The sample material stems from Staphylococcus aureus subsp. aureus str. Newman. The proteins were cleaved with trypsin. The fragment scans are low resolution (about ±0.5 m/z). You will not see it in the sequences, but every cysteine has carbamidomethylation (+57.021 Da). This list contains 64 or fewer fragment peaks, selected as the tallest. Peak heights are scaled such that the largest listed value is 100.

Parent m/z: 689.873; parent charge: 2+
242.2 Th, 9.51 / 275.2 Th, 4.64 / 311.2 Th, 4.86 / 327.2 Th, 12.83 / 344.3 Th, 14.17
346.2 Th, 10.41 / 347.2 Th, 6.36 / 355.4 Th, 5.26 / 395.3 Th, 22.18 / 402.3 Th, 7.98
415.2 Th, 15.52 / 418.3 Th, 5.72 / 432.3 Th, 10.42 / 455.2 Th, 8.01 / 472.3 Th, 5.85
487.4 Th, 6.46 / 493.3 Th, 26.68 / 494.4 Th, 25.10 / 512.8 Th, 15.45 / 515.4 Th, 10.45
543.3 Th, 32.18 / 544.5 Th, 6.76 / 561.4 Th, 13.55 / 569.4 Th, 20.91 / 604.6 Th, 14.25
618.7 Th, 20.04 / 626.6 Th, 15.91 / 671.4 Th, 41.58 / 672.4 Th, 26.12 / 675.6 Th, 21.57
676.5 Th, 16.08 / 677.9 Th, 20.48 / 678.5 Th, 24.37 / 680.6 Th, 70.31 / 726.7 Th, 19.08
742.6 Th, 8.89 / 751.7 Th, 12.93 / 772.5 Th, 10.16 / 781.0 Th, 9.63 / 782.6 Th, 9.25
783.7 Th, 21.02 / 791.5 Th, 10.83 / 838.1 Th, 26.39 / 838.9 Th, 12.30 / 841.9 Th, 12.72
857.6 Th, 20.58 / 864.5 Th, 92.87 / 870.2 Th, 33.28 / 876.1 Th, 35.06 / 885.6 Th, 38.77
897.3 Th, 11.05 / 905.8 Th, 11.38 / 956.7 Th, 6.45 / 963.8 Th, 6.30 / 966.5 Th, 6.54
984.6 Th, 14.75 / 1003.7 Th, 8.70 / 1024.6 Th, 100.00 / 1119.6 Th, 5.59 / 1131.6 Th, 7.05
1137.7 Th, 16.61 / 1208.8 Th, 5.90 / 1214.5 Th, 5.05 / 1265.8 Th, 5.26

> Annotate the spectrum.
mz,ion
395.3,y3
494.4,y4
678.5,y6
864.5,y8
1024.6,y9
512.8,y9 2+
1137.7,y10
569.4,y10 2+
1208.8,y11
1265.8,y12
242.2,b3
355.4,b4
515.4,b5
772.5,b8
885.6,b9
984.6,b10
1131.6,b11
1119.6,y10-H2O
966.5,b10-H2O
487.4,a5
956.7,a10
680.6,precursor-H2O 2+

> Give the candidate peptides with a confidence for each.
IGALCGEAIVFTK 99%

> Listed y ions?
y3, y4, y6, y8, y9, y10, y11 and y12.

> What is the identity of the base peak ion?
The ion at m/z 1024.6 is y9, corresponding to the last 9 residues (CGEAIVFTK), charge 1+.

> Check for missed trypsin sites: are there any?
No, none.

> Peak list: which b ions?
b3, b4, b5, b8, b9, b10 and b11.